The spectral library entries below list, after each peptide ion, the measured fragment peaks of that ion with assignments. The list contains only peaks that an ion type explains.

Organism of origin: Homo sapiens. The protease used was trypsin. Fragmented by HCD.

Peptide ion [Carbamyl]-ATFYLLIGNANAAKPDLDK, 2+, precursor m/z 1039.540
120.08;63 [imm. F],
129.10;45 [y1-H2O],
130.09;25 [y1-NH3],
136.08;48 [imm. Y],
147.11;40 [y1],
198.09;18 [b2-H2O],
216.10;29 [b2],
345.15;45 [b3-H2O],
363.16;100 [b3],
441.20;8 [int PDLD],
526.23;100 [b4],
587.30;60 [y5],
639.31;72 [b5],
715.40;16 [y6],
752.40;28 [b6],
786.43;8 [y7],
966.48;8 [b18²⁺],
971.51;10 [y9],
1018.52;9 [b9-H2O],
1156.57;16 [y11],
1213.62;78 [y12],
1326.69;36 [y13],
1439.77;20 [y14]
Confidence in the match: 99%